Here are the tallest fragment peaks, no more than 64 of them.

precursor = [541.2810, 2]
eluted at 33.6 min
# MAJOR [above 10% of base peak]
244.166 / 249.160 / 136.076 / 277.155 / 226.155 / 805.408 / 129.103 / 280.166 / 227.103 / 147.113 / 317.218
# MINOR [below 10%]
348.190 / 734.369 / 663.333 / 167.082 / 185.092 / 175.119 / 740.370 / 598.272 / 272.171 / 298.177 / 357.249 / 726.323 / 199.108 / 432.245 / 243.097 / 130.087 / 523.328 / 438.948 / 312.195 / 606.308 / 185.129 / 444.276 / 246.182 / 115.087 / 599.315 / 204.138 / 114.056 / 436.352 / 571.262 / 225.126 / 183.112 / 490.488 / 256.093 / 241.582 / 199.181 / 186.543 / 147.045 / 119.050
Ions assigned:
| m/z | ion |
|---|---|
| 147.113 | y1 +K |
| 246.182 | y2 +V |
| 317.218 | y3 +A |
| 432.245 | y4 +N(deam) |
| 606.308 | y6 +SS |
| 663.333 | y7 +G |
| 734.369 | y8 +A |
| 805.408 | y9 +A |
| 277.155 | b2 +YL |
| 348.190 | b3 +A |
| 129.103 | y1-H2O |
| 130.087 | y1-NH3 |
| 249.160 | a2 |
| 185.129 | internal LA |
| 136.076 | immonium Y |
First choice: YLAAGSSN(deam)AVK (prob. 0.99)
Theoretical neutral mass: 1080.5451 Da
Explained intensity: 51%
Bonds covered: 8 of 10
Neutral mass: 1080.547 Da
Order not fixed by the main ion series: Y1-L2

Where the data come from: Source species: Homo sapiens. Enzymatic digestion was performed using trypsin. The technique used to fragment the peptides was HCD.